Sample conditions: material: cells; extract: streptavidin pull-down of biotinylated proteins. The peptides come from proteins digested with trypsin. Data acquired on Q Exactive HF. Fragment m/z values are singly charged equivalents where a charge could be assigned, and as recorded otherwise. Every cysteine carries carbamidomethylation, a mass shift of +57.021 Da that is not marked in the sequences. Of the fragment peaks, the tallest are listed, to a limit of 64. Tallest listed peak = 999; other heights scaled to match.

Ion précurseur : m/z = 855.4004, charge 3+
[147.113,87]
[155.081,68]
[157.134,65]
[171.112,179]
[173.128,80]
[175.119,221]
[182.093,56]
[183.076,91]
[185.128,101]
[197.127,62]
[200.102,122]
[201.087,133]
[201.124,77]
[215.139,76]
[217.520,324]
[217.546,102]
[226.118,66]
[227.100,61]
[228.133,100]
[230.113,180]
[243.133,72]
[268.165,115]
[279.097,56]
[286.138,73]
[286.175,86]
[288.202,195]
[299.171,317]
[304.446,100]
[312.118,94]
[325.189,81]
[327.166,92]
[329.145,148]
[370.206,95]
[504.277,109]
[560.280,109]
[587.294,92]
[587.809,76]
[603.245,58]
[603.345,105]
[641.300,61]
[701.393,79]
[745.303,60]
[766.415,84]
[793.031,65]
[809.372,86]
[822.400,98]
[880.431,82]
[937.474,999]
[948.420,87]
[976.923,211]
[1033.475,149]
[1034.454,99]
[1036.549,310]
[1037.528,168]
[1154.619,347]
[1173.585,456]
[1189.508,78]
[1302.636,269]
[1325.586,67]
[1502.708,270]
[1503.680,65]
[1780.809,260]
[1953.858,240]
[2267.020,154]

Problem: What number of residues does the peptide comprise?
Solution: 23 residues in total.

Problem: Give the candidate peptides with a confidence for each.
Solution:
- AVQAELGDYDAEEHVGNYVSELR (prob. 0.99)

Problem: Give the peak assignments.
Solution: 175.119 y(1) +R | 288.202 y(2) +L | 504.277 y(4) +SE | 603.345 y(5) +V | 766.415 y(6) +Y | 937.474 y(8) +GN | 1036.549 y(9) +V | 1173.585 y(10) +H | 587.294 y(10)++ | 1302.636 y(11) +E | 1502.708 y(13) +AE | 809.372 y(14)++ +D | 1780.809 y(15) +Y | 948.420 y(16)++ +D | 976.923 y(17)++ +G | 1033.475 y(18)++ +L | 171.112 b(2) +AV | 299.171 b(3) +Q | 370.206 b(4) +A | 183.076 int AE-H2O | 200.102 int QA | 201.087 int AE | 215.139 int EL-CO | 228.133 int VQ | 243.133 int EL | 279.097 int DY | 286.138 int LGD | 329.145 int QAE

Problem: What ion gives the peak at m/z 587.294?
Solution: You are looking at y(10)++ at m/z 587.294, which corresponds to the last 10 residues (HVGNYVSELR), charge 2+.

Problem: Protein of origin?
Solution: Band 4.1-like protein 1 (EPB41L1, Q9H4G0), residues 219 to 241.

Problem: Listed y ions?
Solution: y1, y2, y4, y5, y6, y8, y9, y10, y11, y13, y14, y15, y16, y17 and y18.

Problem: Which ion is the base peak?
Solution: At m/z 937.474: y(8), corresponding to the last 8 residues (GNYVSELR), charge 1+.